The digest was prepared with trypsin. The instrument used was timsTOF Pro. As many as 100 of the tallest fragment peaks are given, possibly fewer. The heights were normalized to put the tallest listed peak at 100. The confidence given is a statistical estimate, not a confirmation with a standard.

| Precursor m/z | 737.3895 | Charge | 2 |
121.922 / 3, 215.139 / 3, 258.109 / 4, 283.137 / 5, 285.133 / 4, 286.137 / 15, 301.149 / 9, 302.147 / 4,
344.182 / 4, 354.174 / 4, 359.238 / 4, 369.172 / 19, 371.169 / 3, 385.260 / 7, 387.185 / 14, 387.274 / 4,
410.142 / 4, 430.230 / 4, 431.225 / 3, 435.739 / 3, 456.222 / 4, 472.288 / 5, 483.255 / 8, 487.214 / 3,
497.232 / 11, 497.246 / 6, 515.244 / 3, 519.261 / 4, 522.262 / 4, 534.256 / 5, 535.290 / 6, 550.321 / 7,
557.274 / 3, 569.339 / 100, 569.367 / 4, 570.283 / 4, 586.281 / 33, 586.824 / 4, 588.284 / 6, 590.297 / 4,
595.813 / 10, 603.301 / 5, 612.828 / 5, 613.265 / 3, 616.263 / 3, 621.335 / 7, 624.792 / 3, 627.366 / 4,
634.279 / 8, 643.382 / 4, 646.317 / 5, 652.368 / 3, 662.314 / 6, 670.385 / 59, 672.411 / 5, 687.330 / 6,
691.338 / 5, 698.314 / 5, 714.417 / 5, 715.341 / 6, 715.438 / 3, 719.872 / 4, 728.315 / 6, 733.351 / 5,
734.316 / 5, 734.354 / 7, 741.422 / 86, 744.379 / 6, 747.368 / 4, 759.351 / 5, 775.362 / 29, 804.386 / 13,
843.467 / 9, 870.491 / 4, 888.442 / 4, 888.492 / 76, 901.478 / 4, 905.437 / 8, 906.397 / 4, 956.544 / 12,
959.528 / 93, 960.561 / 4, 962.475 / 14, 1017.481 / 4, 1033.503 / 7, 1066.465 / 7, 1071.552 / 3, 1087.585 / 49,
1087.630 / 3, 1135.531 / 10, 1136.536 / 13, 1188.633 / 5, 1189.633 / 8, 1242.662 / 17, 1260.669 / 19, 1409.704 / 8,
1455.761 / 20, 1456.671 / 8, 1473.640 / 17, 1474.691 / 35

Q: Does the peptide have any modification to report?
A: No reportable modification.

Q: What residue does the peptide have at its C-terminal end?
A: R = arginine.

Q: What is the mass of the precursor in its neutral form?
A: Multiplying (m/z − 1.00728) by 2 gives a neutral mass of 1472.764 Da.

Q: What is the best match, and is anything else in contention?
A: DVATQAFATPSPIR (confident, 99%)

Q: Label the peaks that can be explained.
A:
int ATQ-H2O: 283.137
b3: 286.137
int ATQ: 301.149
b4-H2O: 369.172
b4: 387.185
y4: 472.288
b5-H2O: 497.232
b5: 515.244
y10-H2O²⁺: 535.290
y5: 569.339
b6: 586.281
y12-H2O²⁺: 621.335
y6: 670.385
b7-H2O: 715.341
b7: 733.351
y7: 741.422
b8: 804.386
y8: 888.492
b9: 905.437
y9: 959.528
y10: 1087.585
y11: 1188.633